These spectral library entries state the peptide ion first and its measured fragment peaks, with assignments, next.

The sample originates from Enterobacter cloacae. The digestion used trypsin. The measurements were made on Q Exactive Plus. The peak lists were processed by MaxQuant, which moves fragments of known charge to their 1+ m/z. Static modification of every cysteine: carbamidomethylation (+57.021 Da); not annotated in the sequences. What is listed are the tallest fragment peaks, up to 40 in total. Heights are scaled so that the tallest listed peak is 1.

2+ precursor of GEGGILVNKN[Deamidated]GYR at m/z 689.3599
{"mz": 110.072, "i": 0.08} {"mz": 127.087, "i": 0.05} {"mz": 129.103, "i": 0.09} {"mz": 136.077, "i": 0.05} [Imm-Y] {"mz": 159.077, "i": 0.05} [a2] {"mz": 175.119, "i": 0.10} [y1]
{"mz": 187.072, "i": 0.07} [b2] {"mz": 228.135, "i": 0.04} [GGI internal] {"mz": 234.146, "i": 0.05} {"mz": 244.093, "i": 0.05} [b3] {"mz": 246.157, "i": 0.03} {"mz": 273.119, "i": 0.03} [a4]
{"mz": 301.115, "i": 0.11} [b4] {"mz": 325.186, "i": 0.04} {"mz": 342.214, "i": 0.32} [VNK internal] {"mz": 347.229, "i": 0.15} {"mz": 368.192, "i": 0.04} {"mz": 386.203, "i": 0.14} [a5]
{"mz": 395.205, "i": 0.29} [y3] {"mz": 412.293, "i": 0.08} {"mz": 414.199, "i": 0.06} [b5] {"mz": 455.298, "i": 0.05} [LVNK internal] {"mz": 464.229, "i": 0.03} {"mz": 475.325, "i": 0.04}
{"mz": 499.288, "i": 0.05} [a6] {"mz": 510.232, "i": 0.23} [y4] {"mz": 518.332, "i": 0.06} {"mz": 527.284, "i": 0.04} [b6] {"mz": 560.279, "i": 0.12} {"mz": 638.325, "i": 0.03} [y5]
{"mz": 645.431, "i": 1.00} {"mz": 659.341, "i": 0.06} {"mz": 671.411, "i": 0.18} {"mz": 671.841, "i": 0.04} {"mz": 752.370, "i": 0.29} [y6] {"mz": 851.439, "i": 0.30} [y7]
{"mz": 964.522, "i": 0.43} [y8] {"mz": 1191.633, "i": 0.07} {"mz": 1191.650, "i": 0.14} [y11] {"mz": 1359.684, "i": 0.07}
Match probability: 99%